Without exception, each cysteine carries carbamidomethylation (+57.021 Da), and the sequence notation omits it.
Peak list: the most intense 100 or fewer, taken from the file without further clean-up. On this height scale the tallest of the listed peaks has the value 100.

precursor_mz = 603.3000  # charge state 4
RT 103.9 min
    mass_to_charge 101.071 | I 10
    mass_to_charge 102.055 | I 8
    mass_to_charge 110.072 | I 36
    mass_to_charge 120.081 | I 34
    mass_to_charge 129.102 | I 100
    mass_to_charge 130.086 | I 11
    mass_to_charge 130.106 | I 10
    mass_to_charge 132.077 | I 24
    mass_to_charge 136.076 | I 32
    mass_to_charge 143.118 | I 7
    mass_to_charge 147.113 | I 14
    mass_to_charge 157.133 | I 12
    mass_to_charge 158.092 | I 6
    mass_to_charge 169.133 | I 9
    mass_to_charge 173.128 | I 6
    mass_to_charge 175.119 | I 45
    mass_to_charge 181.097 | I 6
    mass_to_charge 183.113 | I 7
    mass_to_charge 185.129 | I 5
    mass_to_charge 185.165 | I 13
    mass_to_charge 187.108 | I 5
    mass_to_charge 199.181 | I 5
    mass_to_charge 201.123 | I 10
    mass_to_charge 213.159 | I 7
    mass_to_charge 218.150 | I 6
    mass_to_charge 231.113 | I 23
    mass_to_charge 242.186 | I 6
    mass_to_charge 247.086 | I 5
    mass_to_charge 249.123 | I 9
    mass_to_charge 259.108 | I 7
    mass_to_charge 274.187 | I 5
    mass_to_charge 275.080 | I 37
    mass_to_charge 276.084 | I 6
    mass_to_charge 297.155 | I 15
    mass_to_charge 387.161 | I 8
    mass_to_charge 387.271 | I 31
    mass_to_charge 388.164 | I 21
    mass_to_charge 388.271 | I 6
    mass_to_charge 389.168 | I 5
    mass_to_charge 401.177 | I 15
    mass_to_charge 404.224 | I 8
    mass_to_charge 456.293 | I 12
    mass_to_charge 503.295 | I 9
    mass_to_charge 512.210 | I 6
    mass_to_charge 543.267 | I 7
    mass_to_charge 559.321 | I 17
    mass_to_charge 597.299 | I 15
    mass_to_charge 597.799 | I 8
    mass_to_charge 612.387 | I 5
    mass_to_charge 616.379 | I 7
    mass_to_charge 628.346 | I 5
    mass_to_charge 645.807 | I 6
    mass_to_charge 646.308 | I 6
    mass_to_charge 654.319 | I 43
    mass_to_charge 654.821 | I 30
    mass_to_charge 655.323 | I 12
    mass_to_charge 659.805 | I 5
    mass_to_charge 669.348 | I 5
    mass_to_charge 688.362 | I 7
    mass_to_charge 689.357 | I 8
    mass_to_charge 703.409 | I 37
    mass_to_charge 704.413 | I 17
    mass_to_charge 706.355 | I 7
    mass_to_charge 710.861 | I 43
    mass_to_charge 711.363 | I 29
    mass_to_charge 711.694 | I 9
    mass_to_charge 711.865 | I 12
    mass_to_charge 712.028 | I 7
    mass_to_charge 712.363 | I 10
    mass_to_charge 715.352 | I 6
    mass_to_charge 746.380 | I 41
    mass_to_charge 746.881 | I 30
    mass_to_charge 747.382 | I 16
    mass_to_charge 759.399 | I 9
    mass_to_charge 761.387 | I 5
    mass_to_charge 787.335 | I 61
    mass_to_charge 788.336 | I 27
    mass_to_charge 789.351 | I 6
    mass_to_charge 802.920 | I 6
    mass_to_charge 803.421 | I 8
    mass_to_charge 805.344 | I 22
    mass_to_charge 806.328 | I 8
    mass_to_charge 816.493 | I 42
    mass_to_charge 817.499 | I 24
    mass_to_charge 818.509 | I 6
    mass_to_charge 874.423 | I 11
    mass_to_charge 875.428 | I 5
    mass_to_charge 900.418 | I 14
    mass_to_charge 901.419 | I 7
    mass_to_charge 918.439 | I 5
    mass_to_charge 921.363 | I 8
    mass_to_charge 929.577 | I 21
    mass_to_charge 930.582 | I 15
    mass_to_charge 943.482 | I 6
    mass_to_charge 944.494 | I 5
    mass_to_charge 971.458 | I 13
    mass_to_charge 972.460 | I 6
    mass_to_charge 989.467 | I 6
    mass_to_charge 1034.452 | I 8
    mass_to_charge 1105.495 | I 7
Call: EFQREDIALNYRDAEGDLVR selected as M+1, 90%
Modifications: none
Calculated mass: 2408.1721 Da
Bonds covered: 12 of 19
Taxon: Homo sapiens
Measured neutral mass: 2409.171 Da (M+1 peak)
Peaks accounted for: 101.071 -> imm(Q) | 102.055 -> a_1 | 120.081 -> imm(F) | 136.076 -> imm(Y) | 157.133 -> internal IA-CO | 158.092 -> y_1-NH3 | 175.119 -> y_1 | 185.129 -> internal IA | 185.165 -> internal LV-CO | 213.159 -> internal LV | 249.123 -> a_2 | 259.108 -> b_2-H2O | 274.187 -> y_2 | 387.161 -> b_3-H2O | 387.271 -> y_3 | 388.271 -> y_3+i | 401.177 -> internal RED | 543.267 -> b_4-H2O | 559.321 -> y_5 | 597.299 -> y_10^2 | 597.799 -> y_10^2+i | 645.807 -> y_11-NH3^2 | 646.308 -> y_11-NH3^2+i | 654.319 -> y_11^2 | 654.821 -> y_11^2+i | 655.323 -> y_11^2+2i | 688.362 -> y_6 | 710.861 -> y_12^2 | 711.363 -> y_12^2+i | 711.865 -> y_12^2+2i | 712.363 -> y_12^2+3i | 746.380 -> y_13^2 | 746.881 -> y_13^2+i | 747.382 -> y_13^2+2i | 759.399 -> y_7 | 787.335 -> b_6-H2O | 788.336 -> b_6-H2O+i | 802.920 -> y_14^2 | 803.421 -> y_14^2+i | 805.344 -> b_6 | 874.423 -> y_8 | 875.428 -> y_8+i | 900.418 -> b_7-H2O | 901.419 -> b_7-H2O+i | 918.439 -> b_7 | 971.458 -> b_8-H2O | 972.460 -> b_8-H2O+i | 989.467 -> b_8

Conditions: The material is from Homo sapiens. Recorded for this sample: material: peripheral blood mononuclear cells; treatment: untreated control; extract: cytoplasmic proteins; method: LC-MS/MS, Q Exactive. Digestion: trypsin. Tandem mass spectra were obtained by HCD.